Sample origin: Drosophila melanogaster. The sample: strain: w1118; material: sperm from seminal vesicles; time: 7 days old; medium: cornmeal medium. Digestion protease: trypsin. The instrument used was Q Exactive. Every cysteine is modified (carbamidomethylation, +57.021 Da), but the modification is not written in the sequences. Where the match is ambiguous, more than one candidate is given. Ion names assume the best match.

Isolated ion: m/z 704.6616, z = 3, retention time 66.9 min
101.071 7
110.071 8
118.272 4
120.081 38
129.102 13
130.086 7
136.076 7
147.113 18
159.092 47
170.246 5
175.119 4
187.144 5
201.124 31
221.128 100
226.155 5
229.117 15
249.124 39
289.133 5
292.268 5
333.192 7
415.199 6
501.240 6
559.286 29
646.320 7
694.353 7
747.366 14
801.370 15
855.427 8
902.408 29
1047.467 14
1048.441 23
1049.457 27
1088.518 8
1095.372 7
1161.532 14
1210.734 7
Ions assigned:
110.071 → imm. H
120.081 → imm. F
129.102 → y1-H2O
130.086 → y1-NH3
147.113 → y1
159.092 → imm. W
201.124 → a2
229.117 → b2
415.199 → b3
501.240 → y9^2+
801.370 → y7
902.408 → y8
1088.518 → y10
Proposed sequence: VEWFFNNSSVTSDEHSVK
Reliability: very likely, 90%
Monoisotopic mass: 2110.9596 Da; Precursor error: +1.6 ppm; Matched intensity: 41%; Cleavages seen: 7 of 17; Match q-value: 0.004; Protein match: Bent, isoform F (bt, D1YSG0); Location: 3531-3548; Residues the ladder does not order: V1-E2, F4-S8, S12-V17